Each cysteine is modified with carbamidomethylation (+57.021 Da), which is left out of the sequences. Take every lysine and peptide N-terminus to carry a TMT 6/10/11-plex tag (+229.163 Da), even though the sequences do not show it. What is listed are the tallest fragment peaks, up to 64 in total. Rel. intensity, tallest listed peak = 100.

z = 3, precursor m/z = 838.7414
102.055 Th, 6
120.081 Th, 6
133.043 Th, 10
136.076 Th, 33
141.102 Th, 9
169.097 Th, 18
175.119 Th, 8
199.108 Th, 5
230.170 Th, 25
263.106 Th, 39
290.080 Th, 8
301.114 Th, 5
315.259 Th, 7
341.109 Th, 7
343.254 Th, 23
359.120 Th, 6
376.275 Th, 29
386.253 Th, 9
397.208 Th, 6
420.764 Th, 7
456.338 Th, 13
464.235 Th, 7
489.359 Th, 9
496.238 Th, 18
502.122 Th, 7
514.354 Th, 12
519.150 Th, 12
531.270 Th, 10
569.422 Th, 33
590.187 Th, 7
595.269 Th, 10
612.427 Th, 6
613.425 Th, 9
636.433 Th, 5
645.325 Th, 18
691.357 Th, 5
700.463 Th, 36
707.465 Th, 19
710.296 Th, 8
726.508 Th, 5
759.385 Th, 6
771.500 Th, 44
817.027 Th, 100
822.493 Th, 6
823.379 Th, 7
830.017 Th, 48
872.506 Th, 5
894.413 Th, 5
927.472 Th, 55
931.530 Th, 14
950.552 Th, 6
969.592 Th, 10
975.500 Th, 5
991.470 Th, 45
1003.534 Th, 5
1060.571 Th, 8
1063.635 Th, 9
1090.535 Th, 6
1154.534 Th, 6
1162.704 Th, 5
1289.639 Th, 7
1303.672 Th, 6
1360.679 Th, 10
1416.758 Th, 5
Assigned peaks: 175.119 (y1 +R), 595.269 (y5), 710.296 (y6 +D), 823.379 (y7 +L), 894.413 (y8 +A), 991.470 (y9 +P), 496.238 (y9++), 1154.534 (y10 +Y), 343.254 (b1 +I), 456.338 (b2 +L), 569.422 (b3 +I), 700.463 (b4 +M), 771.500 (b5 +A), 931.530 (b6 +C), 1060.571 (b7 +E), 1289.639 (b9 +ND), 1360.679 (b10 +A), 531.270 (y5-CH4SO), 759.385 (y7-CH4SO), 927.472 (y9-CH4SO), 1090.535 (y10-CH4SO), 315.259 (a1), 301.114 (internal NDA), 341.109 (internal END-H2O), 359.120 (internal END), 397.208 (internal PALD), 519.150 (internal CEND), 102.055 (imm. E), 133.043 (imm. C(cam)), 136.076 (imm. Y), 230.170 (intact tag)
Shortlist: {"ILIMACENDAYPALDMAAM(ox)R": "75%", "ILIMACENDAYPALDM(ox)AAMR": "20%"}
Observed mass: 2513.202 Da

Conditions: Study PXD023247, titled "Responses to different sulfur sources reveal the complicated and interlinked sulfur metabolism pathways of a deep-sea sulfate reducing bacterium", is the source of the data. The sample was prepared from Oceanidesulfovibrio marinus. Experimental condition: run type: fraction series; strain: CS1; material: cells. The peptides result from digestion with trypsin. Tandem mass spectra were obtained on Q Exactive Plus by means of HCD fragmentation.